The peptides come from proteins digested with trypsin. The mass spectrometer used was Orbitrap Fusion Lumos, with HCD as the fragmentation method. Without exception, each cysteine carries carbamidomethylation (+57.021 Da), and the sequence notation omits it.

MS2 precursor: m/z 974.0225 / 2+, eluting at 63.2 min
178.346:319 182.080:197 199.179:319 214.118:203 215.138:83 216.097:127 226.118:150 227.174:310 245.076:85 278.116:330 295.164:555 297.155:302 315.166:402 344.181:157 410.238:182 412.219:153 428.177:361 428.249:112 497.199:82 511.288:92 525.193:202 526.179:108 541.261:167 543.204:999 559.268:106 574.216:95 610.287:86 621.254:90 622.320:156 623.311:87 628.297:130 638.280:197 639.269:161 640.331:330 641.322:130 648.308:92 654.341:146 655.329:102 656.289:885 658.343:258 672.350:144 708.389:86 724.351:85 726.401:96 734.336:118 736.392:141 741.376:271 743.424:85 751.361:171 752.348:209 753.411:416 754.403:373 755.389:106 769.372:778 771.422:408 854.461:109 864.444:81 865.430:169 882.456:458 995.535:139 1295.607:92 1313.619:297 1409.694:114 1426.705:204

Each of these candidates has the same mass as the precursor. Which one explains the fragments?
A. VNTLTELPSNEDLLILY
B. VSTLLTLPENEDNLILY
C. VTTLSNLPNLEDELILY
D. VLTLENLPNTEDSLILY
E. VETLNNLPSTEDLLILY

VNTLTELPSNEDLLILY (A). Tally of matched b and y ions: 9 for A, 3 for B, 3 for C, 3 for D and 4 for E.

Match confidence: firm
Assignments:
- 543.20: internal PSNED
- 656.29: internal PSNEDL
- 295.16: y2
- 753.41: b7-H2O
- 771.42: b7
- 315.17: b3
- 754.40: b7-NH3
- 428.18: internal PSNE
- 640.33: b6-H2O
- 297.16: b3-H2O
- 1313.62: b12
- 658.34: b6
- 1426.71: b13
- 214.12: b2
- 182.08: y1
- 410.24: b4-H2O
- 344.18: internal LTE
- 412.22: internal LPSN
- 428.25: b4
- 511.29: b5-H2O
- 1295.61: b12-H2O
- 743.42: a7